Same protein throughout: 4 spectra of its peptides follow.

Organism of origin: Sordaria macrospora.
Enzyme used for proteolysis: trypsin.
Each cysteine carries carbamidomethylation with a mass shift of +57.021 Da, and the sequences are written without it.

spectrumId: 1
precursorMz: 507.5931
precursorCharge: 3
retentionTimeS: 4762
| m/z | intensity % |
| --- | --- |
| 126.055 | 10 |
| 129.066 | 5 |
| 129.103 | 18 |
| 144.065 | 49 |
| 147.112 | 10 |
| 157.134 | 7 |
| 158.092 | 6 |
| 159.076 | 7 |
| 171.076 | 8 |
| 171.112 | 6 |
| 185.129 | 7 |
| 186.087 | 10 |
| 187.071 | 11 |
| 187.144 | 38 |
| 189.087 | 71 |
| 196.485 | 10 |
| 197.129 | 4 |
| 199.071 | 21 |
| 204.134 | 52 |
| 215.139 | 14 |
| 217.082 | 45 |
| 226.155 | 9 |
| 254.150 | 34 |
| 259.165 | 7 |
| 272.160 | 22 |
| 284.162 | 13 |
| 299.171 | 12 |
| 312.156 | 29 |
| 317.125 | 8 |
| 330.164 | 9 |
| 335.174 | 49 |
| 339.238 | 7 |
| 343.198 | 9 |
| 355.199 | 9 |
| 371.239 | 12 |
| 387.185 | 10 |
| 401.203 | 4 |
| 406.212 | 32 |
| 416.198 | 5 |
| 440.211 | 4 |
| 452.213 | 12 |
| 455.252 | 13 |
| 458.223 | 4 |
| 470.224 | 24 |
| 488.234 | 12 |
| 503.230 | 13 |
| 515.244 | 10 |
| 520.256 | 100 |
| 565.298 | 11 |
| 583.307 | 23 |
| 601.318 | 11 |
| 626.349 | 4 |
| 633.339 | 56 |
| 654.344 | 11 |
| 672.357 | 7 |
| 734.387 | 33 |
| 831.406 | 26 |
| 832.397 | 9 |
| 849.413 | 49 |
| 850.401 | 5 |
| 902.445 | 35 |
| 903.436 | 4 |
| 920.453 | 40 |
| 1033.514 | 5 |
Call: DTLGTLADTLNAMGK (99%)
Interpreted peaks: 520.256 = y5+; 189.087 = a2+; 633.339 = y6+; 204.134 = y2+; 849.413 = y8+; 335.174 = y3+; 217.082 = b2+; 920.453 = y9+; 187.144 = int. TL-CO; 902.445 = y9-H2O+; 254.150 = int. TLG-H2O; 734.387 = y7+; 406.212 = y4+; 312.156 = b3-H2O+; 831.406 = y8-H2O+; 470.224 = b5-H2O+; 583.307 = b6-H2O+; 272.160 = int. TLG; 199.071 = b2-H2O+; 129.103 = y1-H2O+; 215.139 = int. TL; 503.230 = y5-NH3+; 299.171 = int. LNA; 452.213 = y9-NH3++; 488.234 = b5+; 654.344 = b7-H2O+; 187.071 = int. AD; 601.318 = b6+; 186.087 = int. NA; 147.112 = y1+; 387.185 = b4+; 330.164 = b3+; 343.198 = int. GTLA; 317.125 = int. NAM; 159.076 = int. GT; 157.134 = int. LA-CO; 672.357 = b7+; 185.129 = int. LA; 158.092 = int. NA-CO; 171.112 = int. LG; 401.203 = int. TLAD; 197.129 = int. TL-H2O

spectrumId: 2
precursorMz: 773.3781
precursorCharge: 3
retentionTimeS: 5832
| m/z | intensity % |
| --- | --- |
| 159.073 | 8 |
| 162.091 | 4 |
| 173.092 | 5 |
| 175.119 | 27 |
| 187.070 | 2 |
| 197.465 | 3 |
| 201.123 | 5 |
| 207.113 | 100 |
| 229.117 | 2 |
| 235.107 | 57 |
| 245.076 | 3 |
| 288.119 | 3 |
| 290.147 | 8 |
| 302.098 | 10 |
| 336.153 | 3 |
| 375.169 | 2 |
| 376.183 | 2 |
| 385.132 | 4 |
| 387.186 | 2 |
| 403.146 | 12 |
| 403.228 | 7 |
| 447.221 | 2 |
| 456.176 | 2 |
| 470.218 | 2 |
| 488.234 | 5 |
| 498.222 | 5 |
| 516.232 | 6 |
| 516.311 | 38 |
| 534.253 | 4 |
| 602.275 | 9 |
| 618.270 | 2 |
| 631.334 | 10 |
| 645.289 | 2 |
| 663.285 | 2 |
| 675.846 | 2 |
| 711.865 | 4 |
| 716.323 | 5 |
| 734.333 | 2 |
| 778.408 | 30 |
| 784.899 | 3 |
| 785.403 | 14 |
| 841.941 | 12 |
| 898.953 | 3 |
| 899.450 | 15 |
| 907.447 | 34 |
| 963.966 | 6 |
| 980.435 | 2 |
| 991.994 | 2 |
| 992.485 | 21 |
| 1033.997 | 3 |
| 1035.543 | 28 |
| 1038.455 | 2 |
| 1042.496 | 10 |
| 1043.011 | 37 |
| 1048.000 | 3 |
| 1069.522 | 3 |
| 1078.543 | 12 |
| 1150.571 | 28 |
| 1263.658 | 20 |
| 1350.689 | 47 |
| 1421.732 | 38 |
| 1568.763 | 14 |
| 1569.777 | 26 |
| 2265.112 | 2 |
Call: YATGEDLFASLDKEFDLLDR (99%)
Interpreted peaks: 207.113 = a2+; 235.107 = b2+; 1350.689 = y11+; 516.311 = y4+; 1421.732 = y12+; 907.447 = y7+; 778.408 = y6+; 1150.571 = y9+; 1035.543 = y8+; 175.119 = y1+; 1263.658 = y10+; 403.146 = int. TGED; 302.098 = int. GED; 1042.496 = y18++; 631.334 = y5+; 290.147 = y2+; 403.228 = y3+; 173.092 = int. AT; 201.123 = int. SL; 336.153 = b3+; 245.076 = int. ED; 1033.997 = y18-NH3++; 784.899 = y13++; 288.119 = int. TGE; 1069.522 = y19-NH3++; 898.953 = y15++; 387.186 = int. ASLD; 187.070 = int. GE; 376.183 = int. DLF; 991.994 = y17++; 447.221 = int. DLFA; 229.117 = int. DL; 375.169 = b4-H2O+; 675.846 = y11++

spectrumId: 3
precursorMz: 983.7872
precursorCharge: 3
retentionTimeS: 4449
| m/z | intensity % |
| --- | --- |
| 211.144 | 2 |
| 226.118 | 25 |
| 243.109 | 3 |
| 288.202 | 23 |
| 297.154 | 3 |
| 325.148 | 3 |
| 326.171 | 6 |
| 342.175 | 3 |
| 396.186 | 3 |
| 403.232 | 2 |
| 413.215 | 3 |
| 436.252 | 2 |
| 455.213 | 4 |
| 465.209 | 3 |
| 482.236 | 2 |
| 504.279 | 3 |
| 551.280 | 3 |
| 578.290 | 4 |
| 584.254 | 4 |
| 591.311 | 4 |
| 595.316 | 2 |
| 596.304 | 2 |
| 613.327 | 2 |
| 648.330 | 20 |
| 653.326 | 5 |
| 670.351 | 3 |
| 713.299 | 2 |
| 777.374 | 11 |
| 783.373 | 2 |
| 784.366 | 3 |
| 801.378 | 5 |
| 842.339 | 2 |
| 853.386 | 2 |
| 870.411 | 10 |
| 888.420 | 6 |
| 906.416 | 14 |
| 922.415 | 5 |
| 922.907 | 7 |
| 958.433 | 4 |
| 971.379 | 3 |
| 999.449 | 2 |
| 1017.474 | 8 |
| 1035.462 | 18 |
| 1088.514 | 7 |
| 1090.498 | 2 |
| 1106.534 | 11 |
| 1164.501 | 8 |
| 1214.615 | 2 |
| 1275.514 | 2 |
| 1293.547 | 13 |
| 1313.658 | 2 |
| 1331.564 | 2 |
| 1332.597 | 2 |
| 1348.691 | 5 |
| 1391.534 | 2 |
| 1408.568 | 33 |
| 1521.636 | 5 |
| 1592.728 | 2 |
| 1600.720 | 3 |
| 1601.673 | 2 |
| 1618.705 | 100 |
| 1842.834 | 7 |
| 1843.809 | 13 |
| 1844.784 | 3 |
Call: QNVASLGMSFAPQPIDEEEEEGSTDLR (99%)
Interpreted peaks: 1618.705 = y14+; 1408.568 = y12+; 226.118 = int. PQ; 288.202 = y2+; 648.330 = y6+; 1035.462 = y9+; 906.416 = y8+; 1293.547 = y11+; 1843.809 = y16+; 777.374 = y7+; 1106.534 = b11+; 870.411 = b9-H2O+; 1017.474 = b10-H2O+; 1164.501 = y10+; 1088.514 = b11-H2O+; 888.420 = b9+; 326.171 = int. PID; 653.326 = b7-NH3+; 1521.636 = y13+; 922.415 = y16++; 455.213 = int. PIDE; 584.254 = int. PIDEE; 591.311 = y5+; 342.175 = b3+; 297.154 = int. APQ; 504.279 = y4+; 396.186 = b4-NH3+; 325.148 = b3-NH3+; 413.215 = b4+; 551.280 = int. PQPID; 670.351 = b7+; 243.109 = b2+; 1600.720 = y14-H2O+; 784.366 = b8-NH3+; 436.252 = int. PQPI; 613.327 = b6+; 403.232 = y3+; 211.144 = int. PI; 783.373 = b8-H2O+; 482.236 = b5-H2O+; 1275.514 = y11-H2O+; 713.299 = int. PIDEEE; 595.316 = b6-H2O+; 596.304 = b6-NH3+; 1391.534 = y12-NH3+; 1601.673 = y14-NH3+

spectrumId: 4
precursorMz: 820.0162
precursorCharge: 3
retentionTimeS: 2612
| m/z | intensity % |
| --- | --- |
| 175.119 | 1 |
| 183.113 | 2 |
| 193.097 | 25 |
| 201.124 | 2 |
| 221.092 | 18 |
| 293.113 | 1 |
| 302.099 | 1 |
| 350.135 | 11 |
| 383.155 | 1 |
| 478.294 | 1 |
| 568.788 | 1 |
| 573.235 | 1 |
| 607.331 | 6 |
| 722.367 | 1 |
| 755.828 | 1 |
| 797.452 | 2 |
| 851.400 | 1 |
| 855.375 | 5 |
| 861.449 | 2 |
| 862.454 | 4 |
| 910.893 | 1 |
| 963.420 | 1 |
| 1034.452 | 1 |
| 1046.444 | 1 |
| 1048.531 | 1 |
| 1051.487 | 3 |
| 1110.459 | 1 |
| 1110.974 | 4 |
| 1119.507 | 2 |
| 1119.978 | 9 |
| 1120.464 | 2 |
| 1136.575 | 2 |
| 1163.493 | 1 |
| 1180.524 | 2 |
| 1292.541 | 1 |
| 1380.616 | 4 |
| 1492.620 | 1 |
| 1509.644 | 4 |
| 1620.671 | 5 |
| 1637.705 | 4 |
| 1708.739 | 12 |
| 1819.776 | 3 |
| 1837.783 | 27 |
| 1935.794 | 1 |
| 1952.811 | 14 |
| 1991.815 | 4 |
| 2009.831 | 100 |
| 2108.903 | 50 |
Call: GYEVGDEAQEAEEAEEDERFR (99%)
Interpreted peaks: 2009.831 = y17+; 2108.903 = y18+; 1837.783 = y15+; 193.097 = a2+; 221.092 = b2+; 1952.811 = y16+; 1708.739 = y14+; 350.135 = b3+; 607.331 = y4+; 1620.671 = y13-NH3+; 1991.815 = y17-H2O+; 1637.705 = y13+; 1509.644 = y12+; 1819.776 = y15-H2O+; 1051.487 = y8+; 1180.524 = y9+; 1292.541 = y10-NH3+; 1492.620 = y12-NH3+; 478.294 = y3+; 175.119 = y1+; 1034.452 = y8-NH3+; 1935.794 = y16-NH3+; 302.099 = int. GDE; 293.113 = int. YE; 851.400 = y6+; 963.420 = y7-NH3+; 1046.444 = y18-NH3++; 1163.493 = y9-NH3+

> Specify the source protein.
Uncharacterized protein (SMACR_01936, A0A8S8ZI57).

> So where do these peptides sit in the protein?
YATGEDLFASLDKEFDLLDR (105-124), DTLGTLADTLNAMGK (259-273), QNVASLGMSFAPQPIDEEEEEGSTDLR (274-300), GYEVGDEAQEAEEAEEDERFR (363-383).

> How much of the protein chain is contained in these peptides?
Of the 485 residues in the protein, the peptides cover 83, or 17%.